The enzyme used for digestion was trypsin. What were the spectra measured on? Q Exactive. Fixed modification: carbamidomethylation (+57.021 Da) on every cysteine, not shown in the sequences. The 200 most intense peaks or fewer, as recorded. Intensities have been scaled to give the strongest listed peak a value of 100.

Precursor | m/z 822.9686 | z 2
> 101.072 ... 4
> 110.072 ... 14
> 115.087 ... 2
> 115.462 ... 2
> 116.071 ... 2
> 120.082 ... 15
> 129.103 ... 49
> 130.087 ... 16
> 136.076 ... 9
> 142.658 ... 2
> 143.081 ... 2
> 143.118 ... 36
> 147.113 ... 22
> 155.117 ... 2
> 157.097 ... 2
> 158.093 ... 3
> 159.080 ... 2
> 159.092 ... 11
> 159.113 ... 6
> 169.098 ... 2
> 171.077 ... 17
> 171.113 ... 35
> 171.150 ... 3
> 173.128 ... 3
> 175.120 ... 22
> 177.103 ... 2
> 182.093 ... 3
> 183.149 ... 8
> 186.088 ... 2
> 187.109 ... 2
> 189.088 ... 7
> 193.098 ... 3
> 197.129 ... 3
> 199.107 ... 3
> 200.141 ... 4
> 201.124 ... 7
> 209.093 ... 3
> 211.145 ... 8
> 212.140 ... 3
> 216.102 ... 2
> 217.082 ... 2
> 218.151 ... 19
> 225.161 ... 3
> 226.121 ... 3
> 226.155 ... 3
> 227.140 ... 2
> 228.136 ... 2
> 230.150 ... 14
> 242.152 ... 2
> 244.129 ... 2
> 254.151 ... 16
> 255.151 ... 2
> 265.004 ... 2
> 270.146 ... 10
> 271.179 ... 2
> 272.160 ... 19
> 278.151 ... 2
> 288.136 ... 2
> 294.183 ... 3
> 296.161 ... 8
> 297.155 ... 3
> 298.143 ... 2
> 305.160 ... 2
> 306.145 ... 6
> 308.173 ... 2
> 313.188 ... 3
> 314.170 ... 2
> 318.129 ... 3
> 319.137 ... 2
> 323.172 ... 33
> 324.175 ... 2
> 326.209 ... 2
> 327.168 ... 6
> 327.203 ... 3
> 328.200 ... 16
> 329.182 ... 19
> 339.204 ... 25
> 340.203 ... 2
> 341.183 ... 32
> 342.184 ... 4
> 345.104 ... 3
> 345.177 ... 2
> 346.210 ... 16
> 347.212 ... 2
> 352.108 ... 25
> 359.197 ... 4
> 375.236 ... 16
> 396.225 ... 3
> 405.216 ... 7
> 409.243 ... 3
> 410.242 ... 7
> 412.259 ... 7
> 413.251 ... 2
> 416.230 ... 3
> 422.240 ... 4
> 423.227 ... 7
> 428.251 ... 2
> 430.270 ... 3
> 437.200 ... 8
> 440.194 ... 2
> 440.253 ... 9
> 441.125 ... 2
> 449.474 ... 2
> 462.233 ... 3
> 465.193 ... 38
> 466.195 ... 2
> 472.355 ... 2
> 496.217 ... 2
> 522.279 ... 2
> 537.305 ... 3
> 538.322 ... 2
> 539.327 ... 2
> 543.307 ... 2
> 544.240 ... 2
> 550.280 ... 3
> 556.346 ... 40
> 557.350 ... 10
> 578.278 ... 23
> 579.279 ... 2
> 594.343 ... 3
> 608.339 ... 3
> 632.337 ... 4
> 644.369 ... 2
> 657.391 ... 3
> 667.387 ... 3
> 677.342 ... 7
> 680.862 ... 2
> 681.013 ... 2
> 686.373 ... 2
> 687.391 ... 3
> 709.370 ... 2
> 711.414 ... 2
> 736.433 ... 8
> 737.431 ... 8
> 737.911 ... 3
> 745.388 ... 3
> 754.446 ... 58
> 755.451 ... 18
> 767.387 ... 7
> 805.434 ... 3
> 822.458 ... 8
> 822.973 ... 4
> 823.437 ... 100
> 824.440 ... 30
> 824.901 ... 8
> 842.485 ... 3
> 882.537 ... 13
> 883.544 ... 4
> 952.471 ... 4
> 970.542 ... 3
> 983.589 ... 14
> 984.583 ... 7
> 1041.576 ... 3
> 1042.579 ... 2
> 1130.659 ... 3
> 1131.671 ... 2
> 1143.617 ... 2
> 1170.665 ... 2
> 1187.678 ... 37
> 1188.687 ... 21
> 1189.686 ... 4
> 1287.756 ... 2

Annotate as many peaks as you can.
y1 = 147.113; y2 = 218.151; y3 = 346.210; y5 = 556.346; y6 = 657.391; y7 = 754.446; y8 = 882.537; y9 = 983.589; y10 = 1130.659; y11 = 1187.678; y11++ = 594.343; y13++ = 687.391; y14++ = 737.911; b2 = 171.113; b3 = 272.160; b4 = 359.197; y1-H2O = 129.103; y1-NH3 = 130.087; y2-H2O = 200.141; y2-NH3 = 201.124; y3-H2O = 328.200; y3-NH3 = 329.182; y7-H2O = 736.433; y11-NH3 = 1170.665; b3-H2O = 254.151; b4-H2O = 341.183; b5-H2O = 440.253; b8-H2O = 745.388; b10-H2O = 970.542; a2 = 143.118; precursor++ = 822.973; int(VG) = 157.097; int(SV-CO) = 159.113; int(SV-H2O) = 169.098; int(TS-H2O) = 171.077; int(PI-CO) = 183.149; int(SV) = 187.109; int(TS) = 189.088; int(PT) = 199.107; int(PI) = 211.145; int(TK-H2O) = 212.140; int(SVG-H2O) = 226.121; int(KP) = 226.155; int(TK) = 230.150; int(IQ) = 242.152; int(SVG) = 244.129; int(PTP-H2O) = 278.151; int(GFT-H2O) = 288.136; int(PTP) = 296.161; int(GFT) = 306.145; int(IQA) = 313.188; int(TKP) = 327.203; int(PIQ) = 339.204; int(TSVG) = 345.177; int(VGFT) = 405.216; int(PTPI) = 409.243; int(PIQA) = 410.242; int(TKPT) = 428.251; int(PTPIQ) = 537.305; int(PTPIQA) = 608.339; immonium Q = 101.072; immonium F = 120.082; b4-H2O 13C = 342.184; y3 13C = 347.212; y5 13C = 557.350; y7 13C = 755.451; y8 13C = 883.544; y10 13C = 1131.671; y11 13C = 1188.687; y11 13C2 = 1189.686

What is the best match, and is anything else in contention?
GLTSVGFTKPTPIQAK, probability 99%

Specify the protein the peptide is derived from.
ATP-dependent RNA helicase drs1 (drh-11, P0C2N8), residues 307 to 322.

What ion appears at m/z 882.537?
What appears at m/z 882.537 is y8, namely the last 8 residues (KPTPIQAK), charge 1+.

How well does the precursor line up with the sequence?
That is an error of -1.2 ppm, since the calculated m/z is 822.9696.

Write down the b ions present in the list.
b2, b3 and b4.